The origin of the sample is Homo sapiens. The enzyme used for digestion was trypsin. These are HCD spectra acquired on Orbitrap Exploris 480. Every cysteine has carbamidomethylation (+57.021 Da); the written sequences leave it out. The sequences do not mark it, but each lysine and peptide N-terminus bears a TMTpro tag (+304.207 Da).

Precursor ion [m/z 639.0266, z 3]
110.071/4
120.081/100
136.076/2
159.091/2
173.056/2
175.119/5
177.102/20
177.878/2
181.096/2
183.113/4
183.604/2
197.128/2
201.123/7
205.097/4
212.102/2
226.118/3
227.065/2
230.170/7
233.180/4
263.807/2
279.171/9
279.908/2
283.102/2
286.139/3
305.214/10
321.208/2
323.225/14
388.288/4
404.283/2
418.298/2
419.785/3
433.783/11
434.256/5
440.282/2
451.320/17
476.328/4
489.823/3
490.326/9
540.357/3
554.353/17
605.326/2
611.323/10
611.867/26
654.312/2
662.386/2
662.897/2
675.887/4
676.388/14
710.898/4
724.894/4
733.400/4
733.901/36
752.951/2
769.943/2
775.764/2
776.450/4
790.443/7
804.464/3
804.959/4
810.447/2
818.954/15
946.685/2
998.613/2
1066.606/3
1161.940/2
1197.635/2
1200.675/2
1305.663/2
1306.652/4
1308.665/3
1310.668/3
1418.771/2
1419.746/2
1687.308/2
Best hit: EKLQDEDLGFL
Match probability: 0.99
Theoretical neutral mass: 1914.0595 Da
Error: -0.8 ppm
Matched intensity: 60%
Bond coverage: 9 of 10
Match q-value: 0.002
Protein's organism: Homo sapiens
Observed mass: 1914.058 Da
Marked peaks: [(120.08, "immonium F"), (733.90, "b7 2+"), (611.87, "b5 2+"), (177.10, "internal GF-CO"), (554.35, "b4 2+"), (818.95, "b9 2+"), (676.39, "b6 2+"), (433.78, "b2 2+"), (305.21, "intact tag"), (279.17, "y2"), (490.33, "b3 2+"), (790.44, "b8 2+"), (434.26, "b1"), (724.89, "b7-H2O 2+"), (205.10, "internal GF"), (286.14, "internal DLG"), (810.45, "b9-NH3 2+")]